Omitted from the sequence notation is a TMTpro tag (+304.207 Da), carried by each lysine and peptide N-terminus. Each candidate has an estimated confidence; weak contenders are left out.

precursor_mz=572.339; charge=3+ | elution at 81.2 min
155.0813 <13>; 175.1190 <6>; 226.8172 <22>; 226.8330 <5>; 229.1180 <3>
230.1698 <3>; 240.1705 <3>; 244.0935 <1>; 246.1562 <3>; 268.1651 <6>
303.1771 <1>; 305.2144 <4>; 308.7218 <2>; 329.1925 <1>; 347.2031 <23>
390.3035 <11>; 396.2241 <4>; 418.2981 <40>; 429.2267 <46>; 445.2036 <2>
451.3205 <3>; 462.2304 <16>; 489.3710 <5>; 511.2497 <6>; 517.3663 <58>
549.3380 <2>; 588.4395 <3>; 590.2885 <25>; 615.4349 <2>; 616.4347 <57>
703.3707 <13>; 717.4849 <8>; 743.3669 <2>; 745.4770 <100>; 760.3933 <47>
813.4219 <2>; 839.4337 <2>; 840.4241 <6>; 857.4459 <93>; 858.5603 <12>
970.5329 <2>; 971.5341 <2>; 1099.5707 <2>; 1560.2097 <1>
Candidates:
* IVVELPGIQDTAR, probability 99%
Monoisotopic mass: 1713.9950 Da; Matched intensity: 93%; Backbone bonds with an ion: 12 of 12; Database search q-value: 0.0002; Residues whose order the peaks leave open: none
Peak annotations: 175.1190 [y1], 246.1562 [y2], 347.2031 [y3], 462.2304 [y4], 590.2885 [y5], 703.3707 [y6], 760.3933 [y7], 857.4459 [y8], 429.2267 [y8++], 970.5329 [y9], 1099.5707 [y10], 418.2981 [b1], 517.3663 [b2], 616.4347 [b3], 745.4770 [b4], 858.5603 [b5], 329.1925 [y3-H2O], 445.2036 [y4-NH3], 743.3669 [y7-NH3], 839.4337 [y8-H2O], 840.4241 [y8-NH3], 390.3035 [a1], 489.3710 [a2], 588.4395 [a3], 717.4849 [a4], 155.0813 [int(PG)], 229.1180 [int(VE)], 244.0935 [int(QD)], 268.1651 [int(LPG)], 396.2241 [int(PGIQ)], 511.2497 [int(PGIQD)], 305.2144 [cleaved tag], 971.5341 [y9 13C]

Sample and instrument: The proteins underwent trypsin digestion. Acquisition instrument: Orbitrap Fusion Lumos.